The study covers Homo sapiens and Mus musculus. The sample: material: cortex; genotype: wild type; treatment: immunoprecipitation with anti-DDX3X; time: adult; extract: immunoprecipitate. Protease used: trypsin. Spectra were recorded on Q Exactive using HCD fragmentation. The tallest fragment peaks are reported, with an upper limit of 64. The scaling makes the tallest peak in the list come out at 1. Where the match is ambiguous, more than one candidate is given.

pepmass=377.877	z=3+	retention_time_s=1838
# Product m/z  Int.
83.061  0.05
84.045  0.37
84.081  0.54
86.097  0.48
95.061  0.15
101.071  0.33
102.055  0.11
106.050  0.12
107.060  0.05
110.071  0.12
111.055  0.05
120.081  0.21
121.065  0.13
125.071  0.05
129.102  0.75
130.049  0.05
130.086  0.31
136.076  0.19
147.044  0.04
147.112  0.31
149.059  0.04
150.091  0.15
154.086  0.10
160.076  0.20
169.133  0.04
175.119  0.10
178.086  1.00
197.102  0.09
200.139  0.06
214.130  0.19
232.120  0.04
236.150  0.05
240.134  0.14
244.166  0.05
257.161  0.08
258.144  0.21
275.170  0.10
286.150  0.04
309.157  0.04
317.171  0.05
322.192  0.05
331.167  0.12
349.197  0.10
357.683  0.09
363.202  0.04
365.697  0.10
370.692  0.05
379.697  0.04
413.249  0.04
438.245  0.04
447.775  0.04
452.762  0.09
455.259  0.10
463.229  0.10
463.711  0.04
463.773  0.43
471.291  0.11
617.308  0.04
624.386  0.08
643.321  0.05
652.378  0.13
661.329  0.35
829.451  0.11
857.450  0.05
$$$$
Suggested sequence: (+42.01)-YTRPTPVQK
Reliability: 80%
Competing matches: other 20%
Matched peaks:
a1: 178.086
y1-H2O: 129.102
imm K-NH3: 84.081
y8 2+: 463.773
imm Q-NH3: 84.045
b5: 661.329
imm Q: 101.071
y1-NH3: 130.086
y1: 147.112
y2-NH3: 258.144
imm Y: 136.076
b5 2+: 331.167
y4: 471.291
a7: 829.451
y8-NH3 2+: 455.259
y2: 275.170
b3: 463.229
y2-H2O: 257.161
b5-H2O: 643.321
b7: 857.450
b6-H2O 2+: 370.692
y4 2+: 236.150
b3 2+: 232.120
b6 2+: 379.697
y7 2+: 413.249